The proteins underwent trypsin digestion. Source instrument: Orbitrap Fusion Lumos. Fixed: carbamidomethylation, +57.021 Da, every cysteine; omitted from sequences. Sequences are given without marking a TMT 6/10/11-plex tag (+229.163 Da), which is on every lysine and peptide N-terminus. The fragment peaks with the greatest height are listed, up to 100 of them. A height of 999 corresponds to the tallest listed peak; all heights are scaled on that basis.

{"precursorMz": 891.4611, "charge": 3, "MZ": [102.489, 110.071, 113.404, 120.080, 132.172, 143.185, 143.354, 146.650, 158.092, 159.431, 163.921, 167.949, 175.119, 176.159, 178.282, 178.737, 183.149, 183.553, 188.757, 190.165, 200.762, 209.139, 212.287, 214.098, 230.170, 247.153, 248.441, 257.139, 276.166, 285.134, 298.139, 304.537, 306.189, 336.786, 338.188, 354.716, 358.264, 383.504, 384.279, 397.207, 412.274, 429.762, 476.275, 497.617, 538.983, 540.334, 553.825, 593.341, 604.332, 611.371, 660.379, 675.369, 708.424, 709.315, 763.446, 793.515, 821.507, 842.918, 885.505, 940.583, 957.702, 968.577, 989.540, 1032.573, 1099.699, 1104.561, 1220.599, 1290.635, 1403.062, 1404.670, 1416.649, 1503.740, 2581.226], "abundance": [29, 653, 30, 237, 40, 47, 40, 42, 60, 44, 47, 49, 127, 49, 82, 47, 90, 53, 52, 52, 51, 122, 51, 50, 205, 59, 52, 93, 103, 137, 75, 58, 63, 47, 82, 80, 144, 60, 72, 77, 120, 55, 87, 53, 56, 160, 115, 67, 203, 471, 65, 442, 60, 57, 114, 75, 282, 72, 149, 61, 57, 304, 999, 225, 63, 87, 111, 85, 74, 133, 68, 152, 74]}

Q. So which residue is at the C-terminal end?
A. That is arginine (R).

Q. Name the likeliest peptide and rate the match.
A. M[Oxidation]VQAPIFHVNADDPEAVAFVTR, 0.99

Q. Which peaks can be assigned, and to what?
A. 110.07 is immonium H, 120.08 is immonium F, 158.09 is y1-NH3, 175.12 is y1, 230.17 is tag ion, 257.14 is int FH-CO, 276.17 is y2, 285.13 is int FH, 298.14 is int PEA, 397.21 is int PEAV, 412.27 is b2-CH4SO, 476.28 is b2, 540.33 is b3-CH4SO, 593.34 is y5, 604.33 is b3, 611.37 is b4-CH4SO, 675.37 is b4, 708.42 is b5-CH4SO, 763.45 is y7, 821.51 is b6-CH4SO, 885.51 is b6, 968.58 is b7-CH4SO, 989.54 is y9, 1032.57 is b7, 1104.56 is y10, 1290.64 is y12, 1404.67 is y13, 1503.74 is y14

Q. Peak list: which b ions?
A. b2, b3, b4, b6 and b7.

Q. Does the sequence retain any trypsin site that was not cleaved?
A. None were missed.

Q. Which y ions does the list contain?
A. y1, y2, y5, y7, y9, y10, y12, y13 and y14.